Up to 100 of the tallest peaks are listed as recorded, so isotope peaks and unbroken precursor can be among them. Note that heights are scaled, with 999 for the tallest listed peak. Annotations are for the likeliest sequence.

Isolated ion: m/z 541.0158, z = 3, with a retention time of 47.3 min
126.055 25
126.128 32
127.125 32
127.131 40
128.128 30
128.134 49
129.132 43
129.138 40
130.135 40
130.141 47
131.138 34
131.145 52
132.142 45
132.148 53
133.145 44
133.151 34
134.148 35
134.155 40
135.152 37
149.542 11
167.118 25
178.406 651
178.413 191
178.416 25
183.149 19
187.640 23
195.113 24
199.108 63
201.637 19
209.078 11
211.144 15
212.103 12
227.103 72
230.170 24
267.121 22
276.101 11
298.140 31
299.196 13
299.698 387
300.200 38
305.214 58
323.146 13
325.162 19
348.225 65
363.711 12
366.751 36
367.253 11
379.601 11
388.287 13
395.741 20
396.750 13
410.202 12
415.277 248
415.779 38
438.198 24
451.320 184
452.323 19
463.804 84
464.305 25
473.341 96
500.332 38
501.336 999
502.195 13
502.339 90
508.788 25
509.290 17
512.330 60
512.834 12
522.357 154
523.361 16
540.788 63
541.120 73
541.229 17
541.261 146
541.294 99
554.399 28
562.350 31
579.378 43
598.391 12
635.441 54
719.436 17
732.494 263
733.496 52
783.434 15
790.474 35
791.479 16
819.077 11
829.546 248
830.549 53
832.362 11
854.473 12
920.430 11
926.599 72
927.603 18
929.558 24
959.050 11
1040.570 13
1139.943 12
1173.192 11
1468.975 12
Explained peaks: 451.320 -> y1, 522.357 -> y2, 635.441 -> y3, 732.494 -> y4, 366.751 -> y4(2+), 829.546 -> y5, 415.277 -> y5(2+), 926.599 -> y6, 463.804 -> y6(2+), 512.330 -> y7(2+), 501.336 -> b2, 598.391 -> b3, 473.341 -> a2, 167.118 -> internal PP-CO, 183.149 -> internal PI-CO, 195.113 -> internal PP, 211.144 -> internal PI, 305.214 -> cleaved tag, 126.128 -> reporter ion, 127.125 -> reporter ion, 127.131 -> reporter ion, 128.128 -> reporter ion, 128.134 -> reporter ion, 129.132 -> reporter ion, 129.138 -> reporter ion, 130.135 -> reporter ion, 130.141 -> reporter ion, 131.138 -> reporter ion, 131.145 -> reporter ion, 132.142 -> reporter ion, 132.148 -> reporter ion, 133.145 -> reporter ion, 133.151 -> reporter ion, 134.148 -> reporter ion, 134.155 -> reporter ion, 135.152 -> reporter ion, 367.253 -> y4(2+) isotope, 415.779 -> y5(2+) isotope, 452.323 -> y1 isotope, 464.305 -> y6(2+) isotope, 502.339 -> b2 isotope, 512.834 -> y7(2+) isotope, 523.361 -> y2 isotope, 733.496 -> y4 isotope, 830.549 -> y5 isotope, 927.603 -> y6 isotope
Matches: {"[+304.2071]-PVPPPPPIAK[+304.2071]": "very strong"}
Mods: a TMTpro tag on the N-terminus and a TMTpro tag on K10
Formula: C66[13C]14H131N13[15N]4O17
Mass error: -0.3 ppm
Share of listed intensity explained: 58%
Bonds covered: 8 of 9
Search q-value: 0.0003
Taxon: Homo sapiens
Measured neutral mass: 1620.026 Da
Order not fixed by the main ion series: P1-V2

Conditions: The sample analysed here came from Homo sapiens. Experimental condition: strain: HCT116; material: cell lysate; extract: soluble fraction after 48-58 °C heat gradient; multiplexed treatments: water control, O-acetyl-ADP-ribose, ADP-ribose, nicotinamide, NAD, AMP (1 mM each). Digestion protease: trypsin. The measurements used Orbitrap Fusion Lumos as the mass spectrometer and HCD for fragmentation.